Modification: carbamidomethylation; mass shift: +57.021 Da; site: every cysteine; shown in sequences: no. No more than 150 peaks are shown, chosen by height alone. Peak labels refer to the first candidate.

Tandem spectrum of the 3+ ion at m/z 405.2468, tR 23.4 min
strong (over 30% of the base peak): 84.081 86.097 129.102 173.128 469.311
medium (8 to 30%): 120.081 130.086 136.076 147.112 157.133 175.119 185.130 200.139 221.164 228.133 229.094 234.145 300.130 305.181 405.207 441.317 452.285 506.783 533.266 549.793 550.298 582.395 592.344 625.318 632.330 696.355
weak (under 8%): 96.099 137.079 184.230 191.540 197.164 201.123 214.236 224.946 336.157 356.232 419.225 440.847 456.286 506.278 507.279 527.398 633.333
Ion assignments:
147.112 → y1
234.145 → y2
305.181 → y3
419.225 → y4
533.266 → y5
632.330 → y6
356.232 → b3
469.311 → b4
582.395 → b5
129.102 → y1-H2O
130.086 → y1-NH3
452.285 → b4-NH3
441.317 → a4
200.139 → internal LN-CO
228.133 → internal LN
229.094 → internal NN
300.130 → internal NNA
84.081 → immonium K-NH3
86.097 → immonium L/I
633.333 → y6 isotope
Call: KLNILVNNASK
Probability: 0.99
Chemical formula: C53H96N16O16; Precursor mass error: -0.4 ppm; Cleavages seen: 8 of 10; Protein: Oxidoreductase (ASPBRDRAFT_176417, A0A1L9UMG6); Precursor neutral mass: 1212.719 Da

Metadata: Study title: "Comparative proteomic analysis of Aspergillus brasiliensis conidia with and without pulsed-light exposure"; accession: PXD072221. Taxon: Aspergillus brasiliensis CBS 101740. Conditions of this sample: strain: CBS 101740; material: conidia; treatment: pulsed light; dose: 1.24 J/cm2. Enzyme: trypsin. Mass spectrometer: Q Exactive HF.